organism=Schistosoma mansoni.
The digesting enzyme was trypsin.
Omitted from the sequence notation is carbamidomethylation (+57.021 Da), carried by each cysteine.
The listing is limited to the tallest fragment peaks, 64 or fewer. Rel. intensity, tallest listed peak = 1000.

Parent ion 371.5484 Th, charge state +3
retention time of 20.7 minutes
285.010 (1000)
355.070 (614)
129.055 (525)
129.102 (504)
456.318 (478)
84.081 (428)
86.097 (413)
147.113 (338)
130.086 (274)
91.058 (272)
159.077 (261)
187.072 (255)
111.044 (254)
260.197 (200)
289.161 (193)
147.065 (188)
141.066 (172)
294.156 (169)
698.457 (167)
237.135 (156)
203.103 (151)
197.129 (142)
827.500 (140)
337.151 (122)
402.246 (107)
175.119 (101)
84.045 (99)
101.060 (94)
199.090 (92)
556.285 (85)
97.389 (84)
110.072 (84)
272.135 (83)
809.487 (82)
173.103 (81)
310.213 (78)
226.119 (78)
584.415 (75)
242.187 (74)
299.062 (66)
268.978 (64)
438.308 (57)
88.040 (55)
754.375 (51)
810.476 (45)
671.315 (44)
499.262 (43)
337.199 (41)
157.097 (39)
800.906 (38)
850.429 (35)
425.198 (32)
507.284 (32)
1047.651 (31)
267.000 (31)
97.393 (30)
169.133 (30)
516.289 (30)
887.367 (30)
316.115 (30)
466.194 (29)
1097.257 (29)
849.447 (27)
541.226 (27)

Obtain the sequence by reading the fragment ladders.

The precursor at m/z 371.5484 with charge 3+ has a neutral mass of 1111.623 Da.

Beginning at water plus a proton (19.018), read the y ions from the C-terminus:
y1 147.113: +128.095 = K
y2 260.197: +113.084 = L/I
y4 456.318: +196.121 = a gap that may be P + V (this step gives no order)
y5 584.415: +128.097 = K
y6 698.457: +114.042 = N
y7 827.500: +129.043 = E
Intact peptide (MH+) less the final y ion: 285.13 = a gap that may be E + R, or V + W (this step gives no order)

b ions in order from the N-terminus, measured from a proton (1.007):
b 157.097: +156.090 = a gap that may be R, or G + V (this step gives no order)
b 754.375: +597.278 = unidentified residues
From the last b ion to the whole peptide (MH+, less water): 340.25 = unidentified residues

Joining the ladders at b 157.097 and y 827.500: 129.04 = E
Joining the ladders at b 754.375 and y 456.318: 97.06 = P
Joining the ladders at b 754.375 and y 260.197: 99.07 = V

These steps get as far as {156.090}EENKPVLK, leaving the gaps open. I and L are not distinguished.

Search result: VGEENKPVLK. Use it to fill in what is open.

156.090: VG, 156.090 by calculation
Peptide mass: 1111.624 Da (calculated).

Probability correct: 0.99
Matched peaks: {"y1": 147.113, "y2": 260.197, "y4": 456.318, "y5": 584.415, "y6": 698.457, "y7": 827.500, "y9++": 507.284, "b2": 157.097, "b7": 754.375, "y1-NH3": 130.086, "y2-H2O": 242.187, "y4-H2O": 438.308, "y7-H2O": 809.487, "y7-NH3": 810.476, "a2": 129.102, "int PVL": 310.213, "int GEE": 316.115, "imm(E-H2O)": 84.045, "imm(K-NH3)": 84.081, "imm(L/I)": 86.097}